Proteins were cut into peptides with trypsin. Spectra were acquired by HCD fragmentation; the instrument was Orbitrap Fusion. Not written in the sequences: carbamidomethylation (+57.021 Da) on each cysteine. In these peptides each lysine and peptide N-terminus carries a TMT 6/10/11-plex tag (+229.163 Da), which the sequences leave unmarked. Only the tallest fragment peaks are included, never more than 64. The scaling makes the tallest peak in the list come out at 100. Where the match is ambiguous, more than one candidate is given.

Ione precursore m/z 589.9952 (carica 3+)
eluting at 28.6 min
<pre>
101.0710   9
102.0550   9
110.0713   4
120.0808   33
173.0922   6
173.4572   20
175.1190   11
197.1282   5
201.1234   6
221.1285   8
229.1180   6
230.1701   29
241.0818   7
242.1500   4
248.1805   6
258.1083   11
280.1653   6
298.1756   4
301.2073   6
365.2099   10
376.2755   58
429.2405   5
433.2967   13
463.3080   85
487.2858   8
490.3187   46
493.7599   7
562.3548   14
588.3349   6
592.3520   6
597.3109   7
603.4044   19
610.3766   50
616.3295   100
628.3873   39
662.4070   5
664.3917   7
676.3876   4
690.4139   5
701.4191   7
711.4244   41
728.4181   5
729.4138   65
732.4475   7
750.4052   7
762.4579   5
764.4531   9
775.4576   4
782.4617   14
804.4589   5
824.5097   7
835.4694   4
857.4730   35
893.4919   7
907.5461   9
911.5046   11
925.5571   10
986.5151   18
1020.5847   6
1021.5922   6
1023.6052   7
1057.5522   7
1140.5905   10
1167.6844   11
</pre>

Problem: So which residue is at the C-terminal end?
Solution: Lysine, i.e. K.

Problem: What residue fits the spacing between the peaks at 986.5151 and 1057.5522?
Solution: The difference is 71.0371, which corresponds to alanine (A), residue mass 71.0371.

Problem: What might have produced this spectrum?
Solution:
  AWEIQEATFSK: 99%

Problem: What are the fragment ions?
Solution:
y1 376.2755
y2 463.3080
y3 610.3766
y4 711.4244
y5 782.4617
y6 911.5046
b1 301.2073
b2 487.2858
b3 616.3295
b4 729.4138
b5 857.4730
b6 986.5151
b7 1057.5522
y5-H2O 764.4531
y6-H2O 893.4919
b8-H2O 1140.5905
a3 588.3349
a4 701.4191
internal-AT 173.0922
internal-IQ 242.1500
internal-QE 258.1083
immonium Q 101.0710
immonium E 102.0550
immonium F 120.0808
intact tag 230.1701

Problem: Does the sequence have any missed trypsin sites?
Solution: None were missed.